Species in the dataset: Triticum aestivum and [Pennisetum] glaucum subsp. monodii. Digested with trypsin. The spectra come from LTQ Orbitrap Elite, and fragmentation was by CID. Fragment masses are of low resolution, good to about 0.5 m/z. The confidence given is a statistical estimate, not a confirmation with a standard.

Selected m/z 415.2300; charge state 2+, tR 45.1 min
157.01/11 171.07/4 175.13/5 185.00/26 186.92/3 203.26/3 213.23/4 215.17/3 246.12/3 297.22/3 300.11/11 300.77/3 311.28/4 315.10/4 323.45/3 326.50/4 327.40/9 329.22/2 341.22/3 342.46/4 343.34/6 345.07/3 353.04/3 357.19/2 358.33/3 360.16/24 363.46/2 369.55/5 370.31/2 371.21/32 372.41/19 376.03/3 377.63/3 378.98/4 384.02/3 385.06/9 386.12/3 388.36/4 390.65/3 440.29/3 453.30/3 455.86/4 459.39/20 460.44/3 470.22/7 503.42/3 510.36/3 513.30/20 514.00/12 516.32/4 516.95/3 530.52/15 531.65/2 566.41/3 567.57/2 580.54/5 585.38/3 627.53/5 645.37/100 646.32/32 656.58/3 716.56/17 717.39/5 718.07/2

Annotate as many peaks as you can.
ion	m/z
a2 or y1-H2O	157.01
y1	175.13
b2	185.00
y2	246.12
b3	300.11
y3	360.16
b4	371.21
y4	459.39
y4+i	460.44
b5	470.22
y5-NH3	513.30
y5	530.52
y5+i	531.65
b6-H2O	566.41
y6	645.37
y6+i	646.32
y7	716.56
y7+i	717.39

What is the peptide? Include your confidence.
IADAVNAR (99%)